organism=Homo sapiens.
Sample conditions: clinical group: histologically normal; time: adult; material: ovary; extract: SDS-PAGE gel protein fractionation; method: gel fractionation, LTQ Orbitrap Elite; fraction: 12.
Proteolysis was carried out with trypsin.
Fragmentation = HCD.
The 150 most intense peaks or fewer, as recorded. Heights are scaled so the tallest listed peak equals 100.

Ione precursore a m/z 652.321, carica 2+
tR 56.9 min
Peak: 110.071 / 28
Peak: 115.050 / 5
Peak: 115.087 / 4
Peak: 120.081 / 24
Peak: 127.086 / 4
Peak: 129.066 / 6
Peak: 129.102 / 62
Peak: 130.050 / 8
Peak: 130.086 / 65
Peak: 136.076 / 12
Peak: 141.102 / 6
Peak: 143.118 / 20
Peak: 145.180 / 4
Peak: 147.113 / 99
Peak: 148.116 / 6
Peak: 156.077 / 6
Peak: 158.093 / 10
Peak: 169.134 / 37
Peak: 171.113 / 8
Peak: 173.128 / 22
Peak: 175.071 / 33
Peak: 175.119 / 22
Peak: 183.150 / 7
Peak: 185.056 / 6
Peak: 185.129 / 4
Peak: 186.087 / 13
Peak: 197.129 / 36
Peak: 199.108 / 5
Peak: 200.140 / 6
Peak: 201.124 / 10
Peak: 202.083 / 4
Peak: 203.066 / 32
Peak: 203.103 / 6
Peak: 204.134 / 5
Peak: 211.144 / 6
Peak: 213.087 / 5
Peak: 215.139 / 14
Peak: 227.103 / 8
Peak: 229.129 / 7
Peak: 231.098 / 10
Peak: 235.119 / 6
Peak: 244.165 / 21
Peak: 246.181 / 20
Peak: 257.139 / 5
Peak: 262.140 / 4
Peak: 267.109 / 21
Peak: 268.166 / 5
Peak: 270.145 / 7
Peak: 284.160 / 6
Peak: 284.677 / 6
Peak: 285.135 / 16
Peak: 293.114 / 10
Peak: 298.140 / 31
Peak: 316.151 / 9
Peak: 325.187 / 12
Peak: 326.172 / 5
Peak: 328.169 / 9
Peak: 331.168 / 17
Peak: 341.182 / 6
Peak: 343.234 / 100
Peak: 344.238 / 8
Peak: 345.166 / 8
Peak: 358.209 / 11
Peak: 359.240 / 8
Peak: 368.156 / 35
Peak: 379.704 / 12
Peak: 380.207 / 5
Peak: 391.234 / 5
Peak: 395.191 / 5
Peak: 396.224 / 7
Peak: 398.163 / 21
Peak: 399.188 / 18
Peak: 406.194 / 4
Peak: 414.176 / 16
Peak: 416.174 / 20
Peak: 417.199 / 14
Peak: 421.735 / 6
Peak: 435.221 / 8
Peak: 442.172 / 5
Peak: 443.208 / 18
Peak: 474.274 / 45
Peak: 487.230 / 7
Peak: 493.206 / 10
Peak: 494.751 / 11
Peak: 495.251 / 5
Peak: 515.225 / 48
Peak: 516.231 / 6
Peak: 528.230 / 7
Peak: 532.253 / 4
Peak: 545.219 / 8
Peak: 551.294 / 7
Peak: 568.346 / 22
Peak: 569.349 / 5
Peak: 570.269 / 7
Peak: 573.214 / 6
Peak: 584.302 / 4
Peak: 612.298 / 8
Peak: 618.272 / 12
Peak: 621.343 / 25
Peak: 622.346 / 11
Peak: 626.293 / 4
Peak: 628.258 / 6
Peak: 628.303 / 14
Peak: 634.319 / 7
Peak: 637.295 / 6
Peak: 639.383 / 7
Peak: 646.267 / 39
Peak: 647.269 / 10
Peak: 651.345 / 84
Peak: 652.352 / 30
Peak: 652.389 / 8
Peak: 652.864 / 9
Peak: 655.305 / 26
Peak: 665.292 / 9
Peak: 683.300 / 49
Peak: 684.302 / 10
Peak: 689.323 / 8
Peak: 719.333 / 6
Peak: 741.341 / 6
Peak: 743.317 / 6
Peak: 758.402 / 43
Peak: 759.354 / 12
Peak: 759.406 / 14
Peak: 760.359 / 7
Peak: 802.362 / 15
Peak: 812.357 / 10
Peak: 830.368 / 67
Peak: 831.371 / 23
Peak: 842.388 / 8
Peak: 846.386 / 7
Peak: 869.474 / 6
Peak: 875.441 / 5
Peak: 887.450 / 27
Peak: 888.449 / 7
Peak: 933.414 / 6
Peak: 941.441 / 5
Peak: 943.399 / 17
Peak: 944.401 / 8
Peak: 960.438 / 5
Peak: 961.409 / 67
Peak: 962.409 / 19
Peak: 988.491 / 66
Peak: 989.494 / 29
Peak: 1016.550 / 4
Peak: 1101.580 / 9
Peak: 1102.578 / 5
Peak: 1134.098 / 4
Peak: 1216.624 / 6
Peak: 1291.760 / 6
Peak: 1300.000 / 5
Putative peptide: DSITEHFMPVK
Match confidence: secure, 99%
Mods: none | Formula: C58H90N14O18S | Calculated monoisotopic mass: 1302.6278 Da | Explained intensity: 66% | Source protein: Calcium-binding and spermatid-specific protein 1 (CABS1, Q96KC9) | Species: Homo sapiens | Measured neutral mass: 1302.627 Da | Residues the ladder does not order: D1-S2
Interpreted peaks: {"110.071": "Imm-H", "120.081": "Imm-F", "129.102": "y1-H2O", "130.086": "y1-NH3", "147.113": "y1", "148.116": "y1+i", "169.134": "int PV-CO", "173.128": "int SI-CO", "175.071": "a2", "185.056": "b2-H2O", "197.129": "int PV", "201.124": "int SI", "203.066": "b2", "203.103": "int TE-CO", "213.087": "int TE-H2O", "215.139": "int IT", "231.098": "int TE", "246.181": "y2", "257.139": "int HF-CO", "267.109": "int EH", "285.135": "int HF", "298.140": "b3-H2O", "316.151": "b3", "328.169": "int MPV", "343.234": "y3", "344.238": "y3+i", "368.156": "int TEH", "379.704": "y6^2", "380.207": "y6^2+i", "399.188": "b4-H2O", "414.176": "int EHF", "416.174": "int HFM", "417.199": "b4", "435.221": "y7-H2O^2", "474.274": "y4", "494.751": "y8^2", "495.251": "y8^2+i", "515.225": "int TEHF", "516.231": "int TEHF+i", "528.230": "b5-H2O", "545.219": "int EHFM", "551.294": "y9^2", "570.269": "b10-H2O^2", "621.343": "y5", "622.346": "y5+i", "655.305": "a6", "665.292": "b6-H2O", "683.300": "b6", "684.302": "b6+i", "758.402": "y6", "759.406": "y6+i", "812.357": "b7-H2O", "830.368": "b7", "831.371": "b7+i", "887.450": "y7", "888.449": "y7+i", "933.414": "a8", "943.399": "b8-H2O", "944.401": "b8-H2O+i", "961.409": "b8", "962.409": "b8+i", "988.491": "y8", "989.494": "y8+i", "1101.580": "y9", "1102.578": "y9+i"}